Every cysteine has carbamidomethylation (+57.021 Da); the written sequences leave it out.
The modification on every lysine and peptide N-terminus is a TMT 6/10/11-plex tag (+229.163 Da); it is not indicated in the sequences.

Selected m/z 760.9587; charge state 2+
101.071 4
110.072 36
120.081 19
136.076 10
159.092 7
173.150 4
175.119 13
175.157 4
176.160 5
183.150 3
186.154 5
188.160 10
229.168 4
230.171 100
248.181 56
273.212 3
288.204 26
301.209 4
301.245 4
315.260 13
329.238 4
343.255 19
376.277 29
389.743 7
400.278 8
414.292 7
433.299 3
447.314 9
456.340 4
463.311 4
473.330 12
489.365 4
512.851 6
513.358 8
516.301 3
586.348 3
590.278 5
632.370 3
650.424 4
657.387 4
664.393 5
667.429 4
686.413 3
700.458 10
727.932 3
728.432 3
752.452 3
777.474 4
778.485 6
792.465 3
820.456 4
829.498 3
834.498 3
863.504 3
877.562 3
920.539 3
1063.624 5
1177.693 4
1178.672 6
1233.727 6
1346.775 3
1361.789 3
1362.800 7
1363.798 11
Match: LGLHQVLQDLR [0.99]
Formula: C65[13C]4H118N19[15N]O18 | Precursor mass error: -0.6 ppm | Source protein: Protein diaphanous homolog 1 (DIAPH1, O60610) | Location: 341-351 | Measured neutral mass: 1519.903 Da | Residues the ladder does not order: L7-D9
Peak identities:
  230.171 whole tag
  110.072 immonium H
  288.204 y2+
  343.255 b1+
  315.260 a1+
  175.119 y1+
  400.278 b2+
  513.358 b3+
  389.743 b5++
  778.485 b5+
  1178.672 y10+
  1233.727 b9+
  650.424 b4+
  101.071 immonium Q
  877.562 b6+
  752.452 precursor-NH3++

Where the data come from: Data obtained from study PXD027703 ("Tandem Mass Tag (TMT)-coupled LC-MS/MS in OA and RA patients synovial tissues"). The sample derives from Homo sapiens. Experimental condition: run type: fraction series; material: synovial tissue; mixed groups: rheumatoid arthritis pools and osteoarthritis pools; extract: high pH reversed-phase peptide fraction. Peptides were produced with trypsin as the protease. Fragment spectra were generated by HCD and measured on Q Exactive.